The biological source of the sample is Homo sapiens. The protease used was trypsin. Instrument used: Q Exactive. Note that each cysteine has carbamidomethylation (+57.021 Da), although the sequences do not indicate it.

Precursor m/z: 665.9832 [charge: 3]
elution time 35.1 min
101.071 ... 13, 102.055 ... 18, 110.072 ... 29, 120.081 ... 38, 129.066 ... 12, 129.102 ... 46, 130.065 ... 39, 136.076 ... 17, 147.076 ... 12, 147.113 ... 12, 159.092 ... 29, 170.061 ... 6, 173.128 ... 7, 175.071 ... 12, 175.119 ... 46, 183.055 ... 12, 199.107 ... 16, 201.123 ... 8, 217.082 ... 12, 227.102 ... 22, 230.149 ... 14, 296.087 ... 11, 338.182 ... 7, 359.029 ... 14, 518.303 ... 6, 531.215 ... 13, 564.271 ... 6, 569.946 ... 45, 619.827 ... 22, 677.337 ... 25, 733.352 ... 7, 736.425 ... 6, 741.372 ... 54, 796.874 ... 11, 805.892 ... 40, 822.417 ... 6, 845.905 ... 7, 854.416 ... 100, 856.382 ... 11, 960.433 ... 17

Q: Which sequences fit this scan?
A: SSNPEQDVCSAFRPFVR, probability 99%

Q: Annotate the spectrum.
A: 175.119 -> y1+ +R, 518.303 -> y4+ +PFV, 619.827 -> y10++, 677.337 -> y11++ +D, 741.372 -> y12++ +Q, 805.892 -> y13++ +E, 854.416 -> y14++ +P, 569.946 -> y14+++, 175.071 -> b2+ +SS, 796.874 -> y13-H2O++, 845.905 -> y14-NH3++, 147.076 -> a2+, 199.107 -> internal-PE-CO, 227.102 -> internal-PE, 101.071 -> immonium Q, 102.055 -> immonium E, 120.081 -> immonium F